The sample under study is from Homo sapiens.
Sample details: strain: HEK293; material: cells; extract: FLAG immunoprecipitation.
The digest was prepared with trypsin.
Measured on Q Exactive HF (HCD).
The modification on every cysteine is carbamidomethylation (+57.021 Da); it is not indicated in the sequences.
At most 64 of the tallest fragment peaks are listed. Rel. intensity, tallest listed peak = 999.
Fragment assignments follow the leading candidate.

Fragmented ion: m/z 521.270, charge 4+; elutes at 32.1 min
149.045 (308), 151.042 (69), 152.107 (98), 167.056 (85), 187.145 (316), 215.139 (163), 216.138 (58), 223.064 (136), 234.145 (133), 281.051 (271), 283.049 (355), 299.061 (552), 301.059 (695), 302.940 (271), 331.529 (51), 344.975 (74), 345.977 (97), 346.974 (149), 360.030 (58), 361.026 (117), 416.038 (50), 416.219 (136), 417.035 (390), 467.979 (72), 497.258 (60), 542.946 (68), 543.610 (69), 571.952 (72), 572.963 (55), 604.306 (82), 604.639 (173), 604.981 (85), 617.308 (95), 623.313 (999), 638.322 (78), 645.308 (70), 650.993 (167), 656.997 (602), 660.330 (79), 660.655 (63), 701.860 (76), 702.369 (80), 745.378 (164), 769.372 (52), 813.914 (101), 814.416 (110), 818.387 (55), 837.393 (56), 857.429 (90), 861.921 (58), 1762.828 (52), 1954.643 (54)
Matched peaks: 234.145 -> y2 +SK, 416.219 -> y7(2+), 745.378 -> y14(2+), 497.258 -> y14(3+), 813.914 -> y15(2+) +H, 542.946 -> y15(3+), 857.429 -> y16(2+) +S, 571.952 -> y16(3+), 604.306 -> y17(3+) +P, 623.313 -> y18(3+) +G, 656.997 -> y19(3+) +T, 215.139 -> b2 +LT, 617.308 -> b13-H2O(2+), 187.145 -> a2, 604.639 -> y17(3+) isotope, 814.416 -> y15(2+) isotope
Peptide: LTGPSHSKGSLGEERNPTSK
Certainty: 0.90
Other candidates: none
Modified residues: none
Theoretical neutral mass: 2081.0501 Da
Explained intensity: 40%